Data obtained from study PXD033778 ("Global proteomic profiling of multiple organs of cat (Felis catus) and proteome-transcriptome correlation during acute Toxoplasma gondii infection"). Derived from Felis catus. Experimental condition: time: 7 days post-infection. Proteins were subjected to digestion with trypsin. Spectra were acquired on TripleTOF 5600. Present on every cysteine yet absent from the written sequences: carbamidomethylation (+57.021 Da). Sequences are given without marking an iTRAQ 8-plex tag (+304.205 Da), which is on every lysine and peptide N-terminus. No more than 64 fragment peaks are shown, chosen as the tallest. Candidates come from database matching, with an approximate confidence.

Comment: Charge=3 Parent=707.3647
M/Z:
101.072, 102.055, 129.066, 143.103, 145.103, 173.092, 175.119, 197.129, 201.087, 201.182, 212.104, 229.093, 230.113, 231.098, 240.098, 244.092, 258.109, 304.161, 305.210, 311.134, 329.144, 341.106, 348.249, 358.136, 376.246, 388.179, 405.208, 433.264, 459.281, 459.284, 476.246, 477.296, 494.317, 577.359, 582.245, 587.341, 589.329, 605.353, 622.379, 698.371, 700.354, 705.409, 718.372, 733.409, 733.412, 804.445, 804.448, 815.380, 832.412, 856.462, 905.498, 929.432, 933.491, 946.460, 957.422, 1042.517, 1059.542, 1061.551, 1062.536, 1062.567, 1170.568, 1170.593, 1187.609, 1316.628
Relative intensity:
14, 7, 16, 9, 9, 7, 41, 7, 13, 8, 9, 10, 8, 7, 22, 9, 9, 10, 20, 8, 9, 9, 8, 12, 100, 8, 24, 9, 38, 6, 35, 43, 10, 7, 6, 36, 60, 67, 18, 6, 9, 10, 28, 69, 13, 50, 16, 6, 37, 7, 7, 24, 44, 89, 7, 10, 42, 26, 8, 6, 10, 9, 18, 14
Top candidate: ATQQAEQLNNELATER
Match confidence: very high
Mods: only the fixed ones | Elemental formula: C80[13C]7H146N27[15N]O33 | Theoretical neutral mass: 2119.0812 Da | Precursor error: -4.2 ppm | Matched intensity: 74% | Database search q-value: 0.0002 | Source protein: Myosin heavy chain 11 (MYH11, A0ABI7XLU1) | Location: 1769-1784 | Measured neutral mass: 2119.072 Da
Matched peaks: 175.119 y1, 304.161 y2, 405.208 y3, 476.246 y4, 589.329 y5, 718.372 y6, 832.412 y7, 946.460 y8, 1059.542 y9, 1187.609 y10, 376.246 b1, 477.296 b2, 605.353 b3, 733.412 b4, 804.448 b5, 933.491 b6, 1061.551 b7, 388.179 y3-NH3, 230.113 y4-NH3++, 700.354 y6-H2O, 815.380 y7-NH3, 929.432 y8-NH3, 1042.517 y9-NH3, 1170.568 y10-NH3, 459.284 b2-H2O, 587.341 b3-H2O, 577.359 a3, 905.498 a6, 173.092 internal AT, 201.087 internal AE, 229.093 internal NN, 231.098 internal TE, 240.098 internal EQ-H2O, 244.092 internal NE, 258.109 internal EQ, 311.134 internal QAE-H2O, 329.144 internal QAE, 358.136 internal NNE, 101.072 immonium Q, 102.055 immonium E, 305.210 tag ion